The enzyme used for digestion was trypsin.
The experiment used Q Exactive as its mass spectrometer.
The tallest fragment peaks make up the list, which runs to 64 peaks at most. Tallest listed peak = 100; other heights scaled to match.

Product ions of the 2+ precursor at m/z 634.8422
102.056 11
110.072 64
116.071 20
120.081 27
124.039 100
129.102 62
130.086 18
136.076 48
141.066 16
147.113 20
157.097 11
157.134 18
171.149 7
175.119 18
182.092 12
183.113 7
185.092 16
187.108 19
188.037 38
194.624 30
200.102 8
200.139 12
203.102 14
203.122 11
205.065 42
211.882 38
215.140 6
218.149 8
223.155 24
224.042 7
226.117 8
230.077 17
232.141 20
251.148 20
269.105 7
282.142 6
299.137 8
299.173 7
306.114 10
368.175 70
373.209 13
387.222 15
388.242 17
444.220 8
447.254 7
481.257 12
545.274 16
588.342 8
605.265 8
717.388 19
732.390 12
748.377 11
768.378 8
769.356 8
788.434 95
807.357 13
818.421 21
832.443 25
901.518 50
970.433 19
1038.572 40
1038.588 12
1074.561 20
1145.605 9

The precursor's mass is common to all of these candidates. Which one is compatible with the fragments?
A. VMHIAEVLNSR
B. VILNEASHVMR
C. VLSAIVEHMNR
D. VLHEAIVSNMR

(A)
Count of matched b and y ions: 9 for A, 1 for B, 1 for C and 1 for D.

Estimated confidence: high, 99%
Labelled peaks:
ion	m/z
immonium E	102.056
immonium H	110.072
y1	175.119
a2	203.122
b3	368.175
b8²⁺	447.254
b4	481.257
y5	588.342
y6	717.388
y7	788.434
y8	901.518
y9	1038.572